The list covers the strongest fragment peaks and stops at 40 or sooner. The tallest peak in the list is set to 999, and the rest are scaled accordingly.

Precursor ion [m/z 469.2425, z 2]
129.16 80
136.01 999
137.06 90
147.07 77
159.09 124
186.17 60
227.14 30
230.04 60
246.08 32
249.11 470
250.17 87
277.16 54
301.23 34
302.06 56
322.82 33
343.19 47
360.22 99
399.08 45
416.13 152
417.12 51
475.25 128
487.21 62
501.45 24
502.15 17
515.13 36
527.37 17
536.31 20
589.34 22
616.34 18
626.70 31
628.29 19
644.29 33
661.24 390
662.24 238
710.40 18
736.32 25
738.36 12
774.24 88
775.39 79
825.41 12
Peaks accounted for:
- 147.07: y1 +K
- 246.08: y2 +V
- 360.22: y3 +N
- 475.25: y4 +D
- 661.24: y5 +W
- 277.16: b2 +YL
- 129.16: y1-H2O
- 343.19: y3-NH3
- 644.29: y5-NH3
- 249.11: a2
- 774.24: y6 or b6-NH3
- 159.09: immonium W
Best candidate: YLWDNVK 0.99
Modifications: none; Formula: C45H64N10O12; Precursor mass error: -0.1 ppm; Share of listed intensity explained: 41%; Cleavages seen: 5 of 6; Source protein: Calpain small subunit 1 (capns2.L, A0A1L8F971); Location: 126-132

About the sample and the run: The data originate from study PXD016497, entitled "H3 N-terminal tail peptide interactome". Taxon: Xenopus laevis. Experimental condition: material: egg extract; extract: biotinylated H3.3 N-terminal tail peptide pull-down, streptavidin beads. Protein digestion was performed with trypsin. MS2 spectra: HCD, acquired on Orbitrap Fusion. Fragments were measured at unit resolution, so match them within 0.5 m/z.